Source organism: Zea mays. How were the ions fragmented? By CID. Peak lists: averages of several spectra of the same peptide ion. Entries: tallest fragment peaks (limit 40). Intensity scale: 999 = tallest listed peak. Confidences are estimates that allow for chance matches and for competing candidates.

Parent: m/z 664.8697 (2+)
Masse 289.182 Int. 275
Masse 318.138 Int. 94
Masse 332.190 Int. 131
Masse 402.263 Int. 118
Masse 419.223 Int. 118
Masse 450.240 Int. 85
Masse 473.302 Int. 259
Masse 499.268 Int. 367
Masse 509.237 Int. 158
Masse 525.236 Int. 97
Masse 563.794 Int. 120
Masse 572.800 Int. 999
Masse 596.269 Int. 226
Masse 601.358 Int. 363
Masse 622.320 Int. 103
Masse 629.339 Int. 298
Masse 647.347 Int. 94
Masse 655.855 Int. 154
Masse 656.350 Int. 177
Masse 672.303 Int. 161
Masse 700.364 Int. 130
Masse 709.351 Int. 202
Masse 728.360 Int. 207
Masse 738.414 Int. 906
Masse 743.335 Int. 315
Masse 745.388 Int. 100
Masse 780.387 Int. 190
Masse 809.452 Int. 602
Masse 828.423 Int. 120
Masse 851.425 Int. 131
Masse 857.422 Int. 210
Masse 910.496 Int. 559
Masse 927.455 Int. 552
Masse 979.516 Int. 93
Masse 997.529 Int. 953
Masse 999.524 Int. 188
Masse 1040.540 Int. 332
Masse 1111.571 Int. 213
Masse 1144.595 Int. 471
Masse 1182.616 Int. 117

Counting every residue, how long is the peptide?
13 residues long.

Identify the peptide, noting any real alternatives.
ALFSTAHQAIAAK (prob. 0.99)

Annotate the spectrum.
289.182: y3, 402.263: y4, 473.302: y5, 601.358: y6, 738.414: y7, 809.452: y8, 910.496: y9, 997.529: y10, 499.268: y10^2, 1144.595: y11, 572.800: y11^2, 629.339: y12^2, 332.190: b3, 419.223: b4, 728.360: b7, 927.455: b9, 1040.540: b10, 1111.571: b11, 1182.616: b12, 979.516: y10-H2O, 563.794: y11-H2O^2, 700.364: a7, 655.855: prec-H2O^2, 656.350: prec-NH3^2, 450.240: int. HQAI

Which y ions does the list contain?
y3, y4, y5, y6, y7, y8, y9, y10, y11 and y12.

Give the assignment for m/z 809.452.
m/z 809.452 is due to y8, that is, the last 8 residues (AHQAIAAK), charge 1+.

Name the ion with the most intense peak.
The ion y11^2 gives the peak at m/z 572.800; it corresponds to the last 11 residues (FSTAHQAIAAK), charge 2+.

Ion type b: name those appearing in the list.
b3, b4, b7, b9, b10, b11 and b12.